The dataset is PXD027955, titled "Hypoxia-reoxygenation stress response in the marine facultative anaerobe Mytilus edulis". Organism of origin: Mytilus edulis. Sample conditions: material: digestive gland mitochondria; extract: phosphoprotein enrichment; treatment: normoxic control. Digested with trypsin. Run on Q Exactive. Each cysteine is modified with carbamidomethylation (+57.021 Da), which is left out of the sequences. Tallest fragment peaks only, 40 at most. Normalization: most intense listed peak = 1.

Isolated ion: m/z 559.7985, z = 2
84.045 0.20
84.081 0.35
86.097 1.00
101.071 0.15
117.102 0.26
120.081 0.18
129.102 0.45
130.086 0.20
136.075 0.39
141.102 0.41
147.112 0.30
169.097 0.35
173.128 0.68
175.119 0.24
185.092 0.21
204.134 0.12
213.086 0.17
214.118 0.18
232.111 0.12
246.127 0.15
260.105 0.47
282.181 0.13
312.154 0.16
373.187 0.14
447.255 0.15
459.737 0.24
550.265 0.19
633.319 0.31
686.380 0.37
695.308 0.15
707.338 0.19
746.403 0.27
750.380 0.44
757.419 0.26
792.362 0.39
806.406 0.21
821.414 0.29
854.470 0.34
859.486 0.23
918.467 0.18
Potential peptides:
  VCLLGESGVGK [0.99]
Modifications: only the fixed ones
Chemical formula: C47H83N13O16S
Theoretical neutral mass: 1117.5801 Da
Precursor error: +2.1 ppm
Matched intensity: 40%
Bond coverage: 6 of 10
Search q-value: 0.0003
Protein: RAB22 (MEDL_21223, A0A8S3RJ27)
Order taken from the database: V1-C2, G5-E6, S7-V9
Marked peaks:
ion	m/z
y1 +K	147.11
y2 +G	204.13
y5 +SGV	447.26
y7 +GE	633.32
y8 +L	746.40
y9 +L	859.49
b2 +VC	260.11
b3 +L	373.19
y1-H2O	129.10
y1-NH3	130.09
a2	232.11
int GVG	214.12
immonium E-H2O	84.05
immonium K-NH3	84.08
immonium L/I	86.10